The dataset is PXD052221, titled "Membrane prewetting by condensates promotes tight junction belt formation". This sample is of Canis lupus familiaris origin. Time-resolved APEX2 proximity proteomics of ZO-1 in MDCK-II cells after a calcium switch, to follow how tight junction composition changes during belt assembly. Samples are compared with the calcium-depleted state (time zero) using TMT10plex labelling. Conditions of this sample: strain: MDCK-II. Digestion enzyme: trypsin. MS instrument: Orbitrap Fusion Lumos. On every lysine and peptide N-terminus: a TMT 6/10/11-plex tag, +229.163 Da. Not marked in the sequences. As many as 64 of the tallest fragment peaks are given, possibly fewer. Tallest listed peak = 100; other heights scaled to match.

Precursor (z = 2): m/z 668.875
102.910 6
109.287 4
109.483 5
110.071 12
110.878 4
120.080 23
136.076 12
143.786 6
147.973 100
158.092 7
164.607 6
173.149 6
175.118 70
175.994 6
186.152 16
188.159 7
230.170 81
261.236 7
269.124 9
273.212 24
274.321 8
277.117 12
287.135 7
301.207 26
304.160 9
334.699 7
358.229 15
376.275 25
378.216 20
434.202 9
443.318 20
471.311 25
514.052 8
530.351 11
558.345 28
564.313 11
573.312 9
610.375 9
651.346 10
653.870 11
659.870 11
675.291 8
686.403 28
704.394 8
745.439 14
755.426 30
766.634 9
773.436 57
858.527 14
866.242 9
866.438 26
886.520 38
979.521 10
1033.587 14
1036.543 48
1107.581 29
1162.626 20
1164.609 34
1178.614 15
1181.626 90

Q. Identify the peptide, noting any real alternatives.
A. AGLSQSLFER (99%)

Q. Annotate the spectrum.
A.
m/z 120.080: F immonium
m/z 158.092: y1-NH3
m/z 175.118: y1
m/z 230.170: intact tag
m/z 273.212: a1
m/z 277.117: int FE
m/z 287.135: y2-NH3
m/z 301.207: b1
m/z 304.160: y2
m/z 358.229: b2
m/z 434.202: y3-NH3
m/z 443.318: a3
m/z 471.311: b3
m/z 530.351: a4
m/z 558.345: b4
m/z 564.313: y4
m/z 651.346: y5
m/z 659.870: p-H2O²⁺
m/z 686.403: b5
m/z 745.439: a6
m/z 755.426: b6-H2O
m/z 773.436: b6
m/z 858.527: a7
m/z 866.438: y7
m/z 886.520: b7
m/z 979.521: y8
m/z 1033.587: b8
m/z 1036.543: y9
m/z 1162.626: b9

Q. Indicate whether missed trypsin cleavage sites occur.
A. None.

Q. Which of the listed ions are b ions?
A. b1, b2, b3, b4, b5, b6, b7, b8 and b9.

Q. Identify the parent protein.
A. Regulator of nonsense transcripts 1 (UPF1, A0A8C0RKR0), residues 690 to 699.

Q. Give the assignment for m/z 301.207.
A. Ion b1 is the peak at m/z 301.207: the first residue (A), charge 1+.